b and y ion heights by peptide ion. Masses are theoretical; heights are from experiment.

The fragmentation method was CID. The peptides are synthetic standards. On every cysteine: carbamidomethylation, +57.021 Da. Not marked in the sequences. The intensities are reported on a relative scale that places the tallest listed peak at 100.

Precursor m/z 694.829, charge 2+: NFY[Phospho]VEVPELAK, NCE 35
218.1499 : 1% "y2+", 262.1186 : 17% "b2+", 331.2340 : 2% "y3+", 460.2766 : 2% "y4+", 505.1483 : 23% "b3+"
557.3293 : 100% "y5+", 604.2167 : 17% "b4+", 637.8071 : 21% "y10++", 656.3978 : 32% "y6+", 733.2593 : 24% "b5+"
785.4404 : 27% "y7+", 832.3277 : 52% "b6+", 884.5088 : 44% "y8+", 1058.4231 : 1% "b8+", 1127.5385 : 61% "y9+"
1171.5071 : 4% "b9+", 1242.5442 : 3% "b10+"

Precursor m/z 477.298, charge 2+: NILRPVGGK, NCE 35
147.1128 : 2% "y1+", 204.1343 : 2% "y2+", 228.1343 : 14% "b2+", 229.1421 : 2% "y5++", 261.1557 : 9% "y3+"
341.2183 : 7% "b3+", 363.7347 : 22% "y7++", 375.7347 : 1% "b7++", 420.2767 : 19% "y8++", 457.2769 : 17% "y5+"
497.3195 : 16% "b4+", 613.3780 : 24% "y6+", 693.4406 : 15% "b6+", 726.4621 : 100% "y7+", 750.4621 : 6% "b7+"
807.4835 : 13% "b8+", 839.5461 : 1% "y8+"

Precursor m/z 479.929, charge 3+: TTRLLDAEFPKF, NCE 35
166.0863 : 35% "y1+", 203.1026 : 4% "b2+", 236.6475 : 5% "b4++", 269.6548 : 27% "y4++", 293.1896 : 14% "b5++"
294.1812 : 12% "y2+", 334.1761 : 5% "y5++", 350.7030 : 23% "b6++", 359.2037 : 8% "b3+", 369.6947 : 28% "y6++"
386.2216 : 30% "b7++", 391.2340 : 92% "y3+", 427.2082 : 36% "y7++", 450.7429 : 60% "b8++", 472.2878 : 5% "b4+"
524.2771 : 36% "b9++", 538.3024 : 100% "y4+", 540.2922 : 13% "y9++", 572.8035 : 7% "b10++", 585.3719 : 34% "b5+"
618.3428 : 37% "y10++", 636.8510 : 89% "b11++", 667.3450 : 39% "y5+", 668.8666 : 25% "y11++", 700.3988 : 27% "b6+"
738.3821 : 17% "y6+", 771.4359 : 18% "b7+", 853.4091 : 13% "y7+", 900.4785 : 17% "b8+", 1047.5470 : 3% "b9+"

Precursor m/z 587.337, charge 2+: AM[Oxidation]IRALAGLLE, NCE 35
261.1445 : 40% "y2+", 332.1638 : 1% "b3+", 374.2286 : 3% "y3+", 400.7260 : 3% "b8++", 421.7584 : 7% "y8++"
431.2500 : 12% "y4+", 457.2680 : 58% "b9++", 478.3004 : 16% "y9++", 488.2650 : 5% "b4+", 502.2871 : 12% "y5+"
513.8101 : 75% "b10++", 559.3021 : 12% "b5+", 615.3712 : 2% "y6+", 672.3862 : 18% "b6+", 686.4083 : 3% "y7+"
743.4233 : 28% "b7+", 800.4447 : 11% "b8+", 842.5094 : 6% "y8+", 913.5288 : 100% "b9+", 955.5935 : 6% "y9+"
1026.6128 : 13% "b10+"

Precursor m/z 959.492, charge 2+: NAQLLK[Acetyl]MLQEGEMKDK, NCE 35
314.1459 : 16% "b3+", 390.2347 : 8% "y3+", 427.2299 : 15% "b4+", 482.7238 : 4% "y8++", 521.2752 : 18% "y4+"
540.3140 : 11% "b5+", 604.7861 : 2% "y10++", 606.3263 : 4% "b10++", 634.8370 : 2% "b11++", 650.3178 : 10% "y5+"
689.8389 : 11% "y11++", 699.3583 : 10% "b12++", 707.3392 : 46% "y6+", 710.4196 : 22% "b6+", 746.3809 : 14% "y12++"
802.9230 : 18% "y13++", 828.9260 : 9% "b14++", 836.3818 : 38% "y7+", 841.4600 : 23% "b7+", 866.9523 : 43% "y14++"
886.4395 : 6% "b15++", 902.4708 : 26% "y15++", 964.4404 : 5% "y8+", 1077.5245 : 48% "y9+", 1082.6027 : 9% "b9+"
1208.5649 : 100% "y10+", 1211.6453 : 19% "b10+", 1268.6667 : 5% "b11+", 1378.6705 : 77% "y11+", 1397.7094 : 14% "b12+"
1491.7545 : 44% "y12+", 1528.7498 : 11% "b13+", 1604.8386 : 20% "y13+", 1656.8447 : 7% "b14+", 1732.8972 : 4% "y14+"
1771.8717 : 11% "b15+"

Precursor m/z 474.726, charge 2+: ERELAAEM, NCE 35
150.0583 : 36% "y1+", 279.1009 : 20% "y2+", 286.1510 : 4% "b2+", 335.6796 : 6% "b6++", 350.1380 : 16% "y3+"
400.2009 : 42% "b7++", 410.2051 : 8% "y7++", 415.1936 : 4% "b3+", 421.1751 : 10% "y4+", 528.2776 : 10% "b4+"
599.3148 : 24% "b5+", 663.3018 : 4% "y6+", 670.3519 : 52% "b6+", 799.3945 : 100% "b7+"

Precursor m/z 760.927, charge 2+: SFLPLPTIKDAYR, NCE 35
235.1077 : 5% "b2+", 348.1918 : 3% "b3+", 409.2194 : 12% "y3+", 445.2445 : 4% "b4+", 482.2665 : 56% "y8++"
524.2463 : 5% "y4+", 538.8086 : 4% "y9++", 558.3286 : 3% "b5+", 587.3350 : 100% "y10++", 643.8770 : 37% "y11++"
652.3413 : 9% "y5+", 717.4112 : 1% "y12++", 765.4254 : 4% "y6+", 866.4730 : 3% "y7+", 963.5258 : 73% "y8+"
1076.6099 : 6% "y9+", 1112.6350 : 8% "b10+", 1173.6626 : 60% "y10+", 1286.7467 : 2% "y11+"